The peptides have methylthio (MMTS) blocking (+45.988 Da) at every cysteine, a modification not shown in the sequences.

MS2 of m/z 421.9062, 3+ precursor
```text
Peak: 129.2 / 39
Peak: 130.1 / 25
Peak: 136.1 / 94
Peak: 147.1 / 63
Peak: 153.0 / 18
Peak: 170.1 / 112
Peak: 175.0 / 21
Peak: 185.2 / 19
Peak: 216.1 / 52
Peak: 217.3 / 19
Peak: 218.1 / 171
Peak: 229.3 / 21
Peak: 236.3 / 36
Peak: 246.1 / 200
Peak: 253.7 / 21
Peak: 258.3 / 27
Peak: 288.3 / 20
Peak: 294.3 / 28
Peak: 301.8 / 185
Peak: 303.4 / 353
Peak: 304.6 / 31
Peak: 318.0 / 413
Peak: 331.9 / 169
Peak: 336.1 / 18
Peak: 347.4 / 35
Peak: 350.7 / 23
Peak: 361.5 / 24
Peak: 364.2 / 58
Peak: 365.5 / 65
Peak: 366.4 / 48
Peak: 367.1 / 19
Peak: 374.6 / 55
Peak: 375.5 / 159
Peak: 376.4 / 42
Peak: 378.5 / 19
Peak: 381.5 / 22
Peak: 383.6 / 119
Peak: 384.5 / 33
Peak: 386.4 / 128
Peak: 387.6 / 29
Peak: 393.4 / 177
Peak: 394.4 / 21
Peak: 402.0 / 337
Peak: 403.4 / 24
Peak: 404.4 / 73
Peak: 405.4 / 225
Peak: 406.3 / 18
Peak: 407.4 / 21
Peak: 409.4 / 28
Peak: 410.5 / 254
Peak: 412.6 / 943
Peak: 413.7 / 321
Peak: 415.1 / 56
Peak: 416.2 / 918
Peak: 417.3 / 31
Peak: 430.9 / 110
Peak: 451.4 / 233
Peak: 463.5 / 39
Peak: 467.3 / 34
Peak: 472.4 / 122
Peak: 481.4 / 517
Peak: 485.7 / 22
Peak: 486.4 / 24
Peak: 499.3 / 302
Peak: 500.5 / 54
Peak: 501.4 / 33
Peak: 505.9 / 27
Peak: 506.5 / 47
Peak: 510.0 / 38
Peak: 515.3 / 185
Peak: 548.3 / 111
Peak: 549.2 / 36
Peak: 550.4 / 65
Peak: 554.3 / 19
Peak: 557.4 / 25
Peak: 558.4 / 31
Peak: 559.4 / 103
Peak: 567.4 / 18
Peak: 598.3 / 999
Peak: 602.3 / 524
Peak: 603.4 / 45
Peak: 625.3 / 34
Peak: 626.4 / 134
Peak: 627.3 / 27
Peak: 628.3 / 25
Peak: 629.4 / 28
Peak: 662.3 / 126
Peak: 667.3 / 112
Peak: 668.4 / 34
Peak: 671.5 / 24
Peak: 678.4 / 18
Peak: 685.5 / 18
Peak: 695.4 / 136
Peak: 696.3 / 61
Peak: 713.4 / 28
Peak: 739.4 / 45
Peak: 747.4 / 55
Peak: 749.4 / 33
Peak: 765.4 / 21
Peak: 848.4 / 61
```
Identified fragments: imm(Y) (136.1) | y1+ (147.1) | y2+ (246.1) | y6++ (301.8) | b5++ (331.9) | b6++ (375.5) | y7++ (383.6) | y4+ (416.2) | y4+ isotope (417.3) | y8-H2O++ (430.9) | b8-H2O++ (472.4) | b8++ (481.4) | b4+ (499.3) | y5+ (515.3) | b10++ (559.4) | y6+ (602.3) | y6+ isotope (603.4) | b5+ (662.3) | b6+ (749.4) | y7+ (765.4) | b7+ (848.4)
Match: NRDLYSVLGVK, probability 99%
Formula: C56H94N16O17
Calculated mass: 1262.6983 Da
Precursor error: -1.2 ppm
Protein's organism: Bemisia tabaci
Precursor neutral mass: 1262.697 Da
Cleavage: one end was not made by the enzyme

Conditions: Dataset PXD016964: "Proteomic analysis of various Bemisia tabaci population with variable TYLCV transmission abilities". Sample species: Bemisia tabaci. Recorded for this sample: material: whole adult insects; medium: cotton seedlings. Proteins were cut into peptides with trypsin. Which instrument? LTQ Orbitrap Velos. Fragments were measured at unit resolution, so match them within 0.5 m/z.